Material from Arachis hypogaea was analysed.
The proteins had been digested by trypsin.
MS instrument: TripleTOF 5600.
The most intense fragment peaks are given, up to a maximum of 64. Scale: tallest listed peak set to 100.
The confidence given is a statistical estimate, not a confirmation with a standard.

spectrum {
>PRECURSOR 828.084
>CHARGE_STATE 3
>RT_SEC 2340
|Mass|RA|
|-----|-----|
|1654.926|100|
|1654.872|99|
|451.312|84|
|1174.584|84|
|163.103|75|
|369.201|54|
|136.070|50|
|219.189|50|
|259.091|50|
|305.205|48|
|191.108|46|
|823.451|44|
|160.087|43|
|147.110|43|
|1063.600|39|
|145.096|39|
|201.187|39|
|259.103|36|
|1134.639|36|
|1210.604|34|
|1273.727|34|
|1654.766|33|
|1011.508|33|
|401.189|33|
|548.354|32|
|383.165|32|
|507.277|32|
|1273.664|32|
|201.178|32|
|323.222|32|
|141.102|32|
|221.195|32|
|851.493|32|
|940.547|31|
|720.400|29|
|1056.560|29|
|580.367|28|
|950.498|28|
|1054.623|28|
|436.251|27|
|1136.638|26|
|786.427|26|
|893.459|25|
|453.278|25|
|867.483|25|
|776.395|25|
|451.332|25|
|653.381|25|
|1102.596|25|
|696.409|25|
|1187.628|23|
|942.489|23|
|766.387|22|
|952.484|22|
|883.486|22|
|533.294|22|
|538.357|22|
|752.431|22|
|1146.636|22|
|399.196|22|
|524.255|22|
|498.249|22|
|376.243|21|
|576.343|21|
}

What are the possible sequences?
[+304.2054]-NIGMFSGYVWAENEEK[+304.2054] - secure, 99%

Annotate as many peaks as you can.
451.312 -> y1 | 580.367 -> y2 | 720.400 -> b4 | 823.451 -> y4 | 867.483 -> b5 | 952.484 -> y5 | 1011.508 -> b7 | 1174.584 -> b8 | 1273.664 -> b9

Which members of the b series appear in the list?
b4, b5, b7, b8 and b9.

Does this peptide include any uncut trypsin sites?
No, none.

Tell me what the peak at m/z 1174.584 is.
That's b8 at m/z 1174.584, in other words the first 8 residues (NIGMFSGY), charge 1+.